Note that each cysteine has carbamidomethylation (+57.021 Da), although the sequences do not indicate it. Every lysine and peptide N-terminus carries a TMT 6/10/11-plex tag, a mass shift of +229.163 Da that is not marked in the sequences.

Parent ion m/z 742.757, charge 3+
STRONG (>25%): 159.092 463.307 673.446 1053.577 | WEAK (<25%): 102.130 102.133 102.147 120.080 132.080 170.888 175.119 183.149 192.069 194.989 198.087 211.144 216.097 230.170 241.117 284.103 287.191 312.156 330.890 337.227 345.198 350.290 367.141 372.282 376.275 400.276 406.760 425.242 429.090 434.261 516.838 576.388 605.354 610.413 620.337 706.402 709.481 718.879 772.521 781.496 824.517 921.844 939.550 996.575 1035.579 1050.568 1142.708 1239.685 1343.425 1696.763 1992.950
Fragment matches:
y1+ 376.275
y2+ 463.307
y3+ 576.388
y4+ 673.446
y4++ 337.227
y5+ 772.521
b1+ 287.191
b2+ 400.276
b4+ 610.413
b5+ 709.481
b9+ 1053.577
a2+ 372.282
int. LP-CO 183.149
int. NT-H2O 198.087
int. LP 211.144
int. NT 216.097
int. PLVD 425.242
W immonium 159.092
tag ion 230.170
Sequence: GLPLVDDGGWNTVPISK
How sure: almost certain
Lower-ranked matches: none close
Modified residues: only the fixed ones
Calculated monoisotopic mass: 2225.2462 Da
Share of listed intensity explained: 65%
Bonds covered: 10 of 16
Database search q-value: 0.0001
Precursor neutral mass: 2225.249 Da
Residues whose order the peaks leave open: P3-L4, D6-G9, W10-T12

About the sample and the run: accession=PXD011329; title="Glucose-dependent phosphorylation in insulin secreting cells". The sample was sourced from Rattus norvegicus. Sample details: strain: INS-1E; material: cell lysate; medium: Krebs-Ringer bicarbonate HEPES buffer; multiplexed conditions: high glucose 16.7 mM and low glucose 2.5 mM at 5, 30 and 60 min. The protein sample was treated with trypsin for digestion. Mass spectrometer: LTQ Orbitrap Elite.